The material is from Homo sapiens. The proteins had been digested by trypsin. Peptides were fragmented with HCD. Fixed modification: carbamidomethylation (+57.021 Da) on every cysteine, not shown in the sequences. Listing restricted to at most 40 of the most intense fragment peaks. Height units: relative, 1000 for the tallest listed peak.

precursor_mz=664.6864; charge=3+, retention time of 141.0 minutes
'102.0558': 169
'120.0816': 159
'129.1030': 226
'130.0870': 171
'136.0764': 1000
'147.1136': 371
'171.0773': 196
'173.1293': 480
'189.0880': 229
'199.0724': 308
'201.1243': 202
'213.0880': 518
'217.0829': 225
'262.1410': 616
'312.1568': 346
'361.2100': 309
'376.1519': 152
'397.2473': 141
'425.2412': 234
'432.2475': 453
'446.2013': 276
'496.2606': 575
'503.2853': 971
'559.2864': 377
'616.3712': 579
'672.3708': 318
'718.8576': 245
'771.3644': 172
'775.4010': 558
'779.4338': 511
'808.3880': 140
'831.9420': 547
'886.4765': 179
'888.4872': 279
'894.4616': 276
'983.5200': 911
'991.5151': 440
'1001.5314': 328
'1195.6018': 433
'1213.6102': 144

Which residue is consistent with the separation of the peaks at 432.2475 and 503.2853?
The match is alanine (A): gap 71.0378, residue mass 71.0371.

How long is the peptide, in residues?
Peptide length = 18 residues.

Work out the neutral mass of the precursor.
1991.037 Da; that is (m/z − 1.00728) times 3.

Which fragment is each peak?
147.1136	y1 +K
262.1410	y2 +D
361.2100	y3 +V
432.2475	y4 +A
503.2853	y5 +A
616.3712	y6 +L
779.4338	y7 +Y
894.4616	y8 +D
991.5151	y9 +P
496.2606	y9 2+
718.8576	y13 2+
775.4010	y14 2+ +L
831.9420	y15 2+ +L
888.4872	y16 2+ +I
217.0829	b2 +ES
1001.5314	b9
1213.6102	b11 +PD
129.1030	y1-H2O
130.0870	y1-NH3
199.0724	b2-H2O
312.1568	b3-H2O
425.2412	b4-H2O
983.5200	b9-H2O
1195.6018	b11-H2O
102.0558	a1
189.0880	a2
173.1293	internal SI-CO
201.1243	internal SI
213.0880	internal DP
376.1519	internal PDY
446.2013	internal RSSD
136.0764	Imm-Y

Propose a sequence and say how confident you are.
ESILLRSSDPDYLAAVDK (prob. 0.99)

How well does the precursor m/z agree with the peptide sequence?
theoretical_mz=664.6810; error=+8.1 ppm.